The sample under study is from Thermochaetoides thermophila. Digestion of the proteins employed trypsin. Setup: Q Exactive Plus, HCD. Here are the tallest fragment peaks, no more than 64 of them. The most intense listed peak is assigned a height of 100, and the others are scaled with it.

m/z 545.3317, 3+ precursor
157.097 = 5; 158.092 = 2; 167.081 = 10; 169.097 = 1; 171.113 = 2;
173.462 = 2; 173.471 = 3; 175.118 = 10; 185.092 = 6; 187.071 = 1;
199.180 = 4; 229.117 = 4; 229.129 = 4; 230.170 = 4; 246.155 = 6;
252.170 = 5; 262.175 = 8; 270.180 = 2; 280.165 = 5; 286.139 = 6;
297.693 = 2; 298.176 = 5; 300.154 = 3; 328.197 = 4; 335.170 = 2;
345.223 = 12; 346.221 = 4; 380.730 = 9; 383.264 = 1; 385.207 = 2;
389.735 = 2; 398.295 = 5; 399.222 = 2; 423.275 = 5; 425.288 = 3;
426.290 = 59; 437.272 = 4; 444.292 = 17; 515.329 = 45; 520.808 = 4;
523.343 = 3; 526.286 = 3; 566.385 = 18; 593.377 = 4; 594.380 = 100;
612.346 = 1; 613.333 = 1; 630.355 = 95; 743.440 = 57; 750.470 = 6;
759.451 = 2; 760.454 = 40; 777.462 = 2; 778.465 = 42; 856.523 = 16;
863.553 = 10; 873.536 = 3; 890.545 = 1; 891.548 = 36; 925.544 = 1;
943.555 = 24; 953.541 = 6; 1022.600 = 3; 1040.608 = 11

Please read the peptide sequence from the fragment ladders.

The precursor appears at m/z 545.3317 with charge 3+; its neutral mass is 1632.973 Da.

From a start of water plus a proton (19.018), the y ions read from the C-terminal end:
y1 175.118: +156.100 = R
y2 246.155: +71.037 = A
y3 345.223: +99.068 = V
y4 444.292: +99.069 = V
y5 515.329: +71.037 = A
y6 630.355: +115.026 = D
y7 743.440: +113.085 = L/I
y8 856.523: +113.083 = L/I
y9 943.555: +87.032 = S
y10 1040.608: +97.053 = P
Last y ion to whole peptide (MH+): 593.37 = an open gap

Reading from the N-terminal end, the b series starts at a proton (1.007):
b2 426.290: +425.283 = possibly P + V, after taking off the terminal +229.16
b3 523.343: +97.053 = P
b4 594.380: +71.037 = A
b6 778.465: +184.085 = possibly P + S
b7 891.548: +113.083 = L/I

What the steps support is (425.283 Da)PAPSLLDAVVAR; they leave the rest open. Read L as L or I.

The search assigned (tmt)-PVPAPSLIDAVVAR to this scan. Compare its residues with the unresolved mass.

425.283 = (tmt)-PV (calculated 425.284)
The peptide's calculated mass is 1632.977 Da.

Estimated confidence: very strong
Fragment assignments: 157.097 is internal-PS-CO | 158.092 is y1-NH3 | 167.081 is internal-PS-H2O | 169.097 is internal-PA | 171.113 is internal-AV | 175.118 is y1 | 185.092 is internal-PS | 187.071 is internal-DA | 229.117 is internal-ID | 229.129 is y2-NH3 | 230.170 is whole tag | 246.155 is y2 | 270.180 is internal-AVV | 280.165 is internal-PSL-H2O | 286.139 is internal-DAV | 298.176 is internal-PSL | 300.154 is internal-IDA | 328.197 is y3-NH3 | 345.223 is y3 | 385.207 is internal-DAVV | 398.295 is a2 | 399.222 is internal-IDAV | 426.290 is b2 | 444.292 is y4 | 515.329 is y5 | 520.808 is y10++ | 523.343 is b3 | 526.286 is internal-PSLID | 566.385 is a4 | 594.380 is b4 | 612.346 is y6-H2O | 613.333 is y6-NH3 | 630.355 is y6 | 743.440 is y7 | 750.470 is a6 | 760.454 is b6-H2O | 778.465 is b6 | 856.523 is y8 | 863.553 is a7 | 873.536 is b7-H2O | 891.548 is b7 | 925.544 is y9-H2O | 943.555 is y9 | 1022.600 is y10-H2O | 1040.608 is y10